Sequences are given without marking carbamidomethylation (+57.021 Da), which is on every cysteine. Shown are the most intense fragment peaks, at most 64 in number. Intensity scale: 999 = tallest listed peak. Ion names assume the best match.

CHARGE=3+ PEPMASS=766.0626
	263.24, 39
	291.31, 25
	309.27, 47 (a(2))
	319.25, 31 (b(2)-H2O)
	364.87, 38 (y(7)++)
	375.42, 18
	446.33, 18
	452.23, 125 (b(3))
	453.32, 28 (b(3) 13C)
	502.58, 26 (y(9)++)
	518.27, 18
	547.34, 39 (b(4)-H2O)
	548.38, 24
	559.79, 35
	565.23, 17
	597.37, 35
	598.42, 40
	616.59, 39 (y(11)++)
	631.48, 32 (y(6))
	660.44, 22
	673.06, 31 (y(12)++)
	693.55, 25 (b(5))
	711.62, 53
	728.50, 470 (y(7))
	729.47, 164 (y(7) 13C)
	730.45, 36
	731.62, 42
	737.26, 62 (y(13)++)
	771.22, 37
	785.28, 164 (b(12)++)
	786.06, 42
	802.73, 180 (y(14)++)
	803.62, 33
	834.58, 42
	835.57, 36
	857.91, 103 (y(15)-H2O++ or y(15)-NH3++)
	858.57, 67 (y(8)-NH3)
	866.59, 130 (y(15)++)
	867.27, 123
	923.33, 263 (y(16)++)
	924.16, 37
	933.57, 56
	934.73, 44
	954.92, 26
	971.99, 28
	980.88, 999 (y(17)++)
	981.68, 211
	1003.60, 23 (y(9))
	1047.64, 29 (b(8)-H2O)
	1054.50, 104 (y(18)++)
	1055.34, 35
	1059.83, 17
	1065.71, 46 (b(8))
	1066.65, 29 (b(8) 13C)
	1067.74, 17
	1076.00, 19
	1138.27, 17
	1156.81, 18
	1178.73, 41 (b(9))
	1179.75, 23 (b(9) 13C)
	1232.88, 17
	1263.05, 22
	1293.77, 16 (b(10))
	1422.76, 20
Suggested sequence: [Acetyl]-FFDLQMQLLDKFPIEGGQK
Conf.: fair
Neutral mass: 2295.166 Da

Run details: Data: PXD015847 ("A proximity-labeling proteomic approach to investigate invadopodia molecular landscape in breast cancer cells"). Sample from Homo sapiens. Experimental condition: strain: MDA-MB-231; material: cells; extract: avidin pulldown of biotinylated proteins. Proteins were subjected to digestion with trypsin. The experiment used LTQ Orbitrap Velos as its mass spectrometer. Low-resolution MS/MS; allow 0.5 m/z on fragment masses.